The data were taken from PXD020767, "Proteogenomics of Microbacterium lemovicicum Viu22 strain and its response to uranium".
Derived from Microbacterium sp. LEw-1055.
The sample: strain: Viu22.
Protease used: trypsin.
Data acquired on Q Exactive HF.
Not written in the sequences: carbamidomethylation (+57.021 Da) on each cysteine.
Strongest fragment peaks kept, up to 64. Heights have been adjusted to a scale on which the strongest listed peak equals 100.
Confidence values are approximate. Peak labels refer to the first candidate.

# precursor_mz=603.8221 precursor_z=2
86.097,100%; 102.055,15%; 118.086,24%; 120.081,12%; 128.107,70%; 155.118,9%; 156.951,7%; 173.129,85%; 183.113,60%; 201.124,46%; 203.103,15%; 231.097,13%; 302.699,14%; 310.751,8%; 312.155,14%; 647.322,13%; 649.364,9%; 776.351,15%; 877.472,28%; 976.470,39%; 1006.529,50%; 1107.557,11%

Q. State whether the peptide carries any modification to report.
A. No reportable modification.

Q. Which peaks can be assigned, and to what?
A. [(86.097, "L/I immonium"), (102.055, "E immonium"), (118.086, "y1"), (120.081, "F immonium"), (173.129, "a2"), (183.113, "b2-H2O"), (201.124, "b2"), (203.103, "int TE-CO"), (231.097, "int TE"), (312.155, "b3-H2O"), (649.364, "y5"), (877.472, "y7"), (976.470, "b8"), (1006.529, "y8"), (1107.557, "y9")]

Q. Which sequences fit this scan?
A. VTELDRFDLV
Probability correct: 0.99

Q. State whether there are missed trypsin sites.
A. Cleavage did not occur after R6; the total is 1.